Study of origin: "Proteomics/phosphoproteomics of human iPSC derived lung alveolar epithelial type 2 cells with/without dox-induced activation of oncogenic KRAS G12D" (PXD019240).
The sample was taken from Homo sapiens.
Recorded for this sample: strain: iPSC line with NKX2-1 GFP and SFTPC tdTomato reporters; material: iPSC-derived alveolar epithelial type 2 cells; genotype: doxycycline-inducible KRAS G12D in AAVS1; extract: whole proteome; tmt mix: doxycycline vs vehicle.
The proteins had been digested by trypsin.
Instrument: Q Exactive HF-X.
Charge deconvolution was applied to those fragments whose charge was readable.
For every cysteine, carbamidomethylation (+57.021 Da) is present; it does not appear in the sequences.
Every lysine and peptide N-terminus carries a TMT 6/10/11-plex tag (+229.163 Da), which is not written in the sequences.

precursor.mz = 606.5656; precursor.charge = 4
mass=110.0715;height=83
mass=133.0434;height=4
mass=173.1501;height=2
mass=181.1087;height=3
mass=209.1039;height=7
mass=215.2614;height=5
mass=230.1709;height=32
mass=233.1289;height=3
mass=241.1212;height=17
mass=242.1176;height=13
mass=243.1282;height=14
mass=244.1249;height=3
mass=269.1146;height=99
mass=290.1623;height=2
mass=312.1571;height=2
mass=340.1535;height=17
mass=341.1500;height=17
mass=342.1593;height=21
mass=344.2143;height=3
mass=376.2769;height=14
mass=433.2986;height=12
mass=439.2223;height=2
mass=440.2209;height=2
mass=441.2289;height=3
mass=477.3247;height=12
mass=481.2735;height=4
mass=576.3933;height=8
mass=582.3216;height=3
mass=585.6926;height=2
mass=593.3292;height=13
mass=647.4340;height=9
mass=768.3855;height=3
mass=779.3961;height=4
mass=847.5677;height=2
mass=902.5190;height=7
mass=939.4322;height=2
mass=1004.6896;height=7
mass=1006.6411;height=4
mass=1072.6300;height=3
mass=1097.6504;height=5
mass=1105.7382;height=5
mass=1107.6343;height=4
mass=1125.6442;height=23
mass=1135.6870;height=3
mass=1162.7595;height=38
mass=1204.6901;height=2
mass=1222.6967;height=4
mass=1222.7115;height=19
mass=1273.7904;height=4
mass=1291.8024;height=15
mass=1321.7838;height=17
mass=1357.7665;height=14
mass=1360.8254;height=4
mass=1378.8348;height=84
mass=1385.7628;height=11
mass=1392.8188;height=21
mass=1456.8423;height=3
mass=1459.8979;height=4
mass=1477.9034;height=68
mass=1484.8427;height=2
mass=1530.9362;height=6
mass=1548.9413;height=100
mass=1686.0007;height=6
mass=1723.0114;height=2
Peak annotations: 376.2769 [y1], 433.2986 [y2], 593.3292 [y3], 779.3961 [y5], 939.4322 [y6], 344.2143 [b1], 481.2735 [b2], 582.3216 [b3], 768.3855 [b5], 1125.6442 [b6], 1222.6967 [b7], 1385.7628 [b8], 1484.8427 [b9], 1107.6343 [b6-H2O], 1204.6901 [b7-H2O], 1097.6504 [a6], 1357.7665 [a8], 1456.8423 [a9], 110.0715 [H immonium], 133.0434 [C(cam) immonium], 230.1709 [tag ion]
Sequences that fit:
#1 NHTGEKPYVCGECGK: secure, 99%
Modifications: only the fixed ones
Elemental formula: C95[13C]12H170N25[15N]3O31S2
Theoretical neutral mass: 2422.2342 Da
Explained intensity: 26%
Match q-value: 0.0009
Source protein: Endothelial zinc finger protein induced by tumor necrosis factor alpha (ZNF71, Q9NQZ8)